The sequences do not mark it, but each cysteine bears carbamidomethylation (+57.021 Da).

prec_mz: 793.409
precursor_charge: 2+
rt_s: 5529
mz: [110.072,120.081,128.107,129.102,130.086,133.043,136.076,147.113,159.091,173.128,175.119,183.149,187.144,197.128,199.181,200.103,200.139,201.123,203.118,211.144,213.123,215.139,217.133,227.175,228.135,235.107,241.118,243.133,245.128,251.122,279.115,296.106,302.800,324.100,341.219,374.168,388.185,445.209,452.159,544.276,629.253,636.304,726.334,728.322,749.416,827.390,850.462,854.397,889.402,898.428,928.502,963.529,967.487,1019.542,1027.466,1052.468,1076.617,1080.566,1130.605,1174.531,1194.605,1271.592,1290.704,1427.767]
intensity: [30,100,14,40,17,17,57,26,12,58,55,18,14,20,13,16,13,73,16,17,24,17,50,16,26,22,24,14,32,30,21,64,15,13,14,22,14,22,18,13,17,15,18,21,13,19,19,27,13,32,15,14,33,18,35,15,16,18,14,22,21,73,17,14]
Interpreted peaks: 175.119: y(1)+ +R; 726.334: y(6)+; 854.397: y(7)+ +Q; 967.487: y(8)+ +L; 1080.566: y(9)+ +L; 1194.605: y(10)+ +N; 279.115: b(2)+ +FM; 374.168: y(3)-NH3+; 251.122: a(2)+; 341.219: INL internal; 120.081: Imm-F
Proposed sequence: FMINLLQTFSSER [90%]
PTMs: none
Molecular formula: C71H112N18O21S
Protein match: Protein VAC14 homolog (Vac14, Q80WQ2)
Residues: 530-542
Taxon: Mus musculus
Order taken from the database: F1-M2, T8-E12
Looks chimeric with: SILPFEAVVCMYR, charge 2, m/z 792.90; its peaks: 201.123: b(2)+; 629.253: y(4)+; 728.322: y(5)+; 827.390: y(6)+; 898.428: y(7)+; 1027.466: y(8)+; 1174.531: y(9)+; 1271.592: y(10)+

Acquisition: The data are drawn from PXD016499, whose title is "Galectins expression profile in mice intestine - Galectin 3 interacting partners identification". Organism: Mus musculus. Conditions of this sample: strain: C57BL/6; material: jejunum enterocytes. Digested with trypsin. Fragmentation by HCD.